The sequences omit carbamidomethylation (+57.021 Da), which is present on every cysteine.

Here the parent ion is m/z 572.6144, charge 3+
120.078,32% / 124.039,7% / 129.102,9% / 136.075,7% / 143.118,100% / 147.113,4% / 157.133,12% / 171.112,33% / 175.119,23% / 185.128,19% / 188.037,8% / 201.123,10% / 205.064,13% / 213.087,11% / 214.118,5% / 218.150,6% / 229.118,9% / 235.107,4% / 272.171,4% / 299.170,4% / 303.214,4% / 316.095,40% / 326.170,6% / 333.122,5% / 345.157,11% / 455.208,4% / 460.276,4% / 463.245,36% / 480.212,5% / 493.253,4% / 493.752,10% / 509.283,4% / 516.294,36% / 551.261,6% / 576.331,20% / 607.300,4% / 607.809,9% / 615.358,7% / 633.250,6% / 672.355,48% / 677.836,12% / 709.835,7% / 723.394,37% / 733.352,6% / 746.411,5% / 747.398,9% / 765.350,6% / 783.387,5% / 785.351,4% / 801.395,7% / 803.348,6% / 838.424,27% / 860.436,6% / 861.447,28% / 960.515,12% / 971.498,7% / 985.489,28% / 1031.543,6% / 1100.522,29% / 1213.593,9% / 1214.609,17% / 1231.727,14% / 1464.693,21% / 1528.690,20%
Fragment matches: y1 +R (175.12); y2 +K (303.21); y3 +C (463.25); y4 +I (576.33); y5 +F (723.39); y6 +D (838.42); y7 +F (985.49); y7++ (493.25); y8 +D (1100.52); y9 +L (1213.59); y9++ (607.30); b2 +AV (171.11); b3 +Q (299.17); y12-NH3 (1528.69); a2 (143.12); int LD-CO (201.12); int GM(ox) (205.06); int LD (229.12); int QGM(ox) (333.12); F immonium (120.08)
Rank 1: AVQGM(ox)LDFDFICKR
Match confidence: 99%
Error: +2.5 ppm | Intensity explained: 49% | Bond coverage: 11 of 13 | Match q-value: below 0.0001 | Species: Sordaria macrospora | Neutral mass: 1714.821 Da | Order not fixed by the main ion series: A1-V2, G4-M5

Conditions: The specimen is from Sordaria macrospora. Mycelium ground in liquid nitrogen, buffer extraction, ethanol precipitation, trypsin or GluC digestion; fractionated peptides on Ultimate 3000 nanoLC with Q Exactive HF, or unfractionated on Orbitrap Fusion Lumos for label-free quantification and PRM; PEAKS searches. Proteolytic enzyme: trypsin.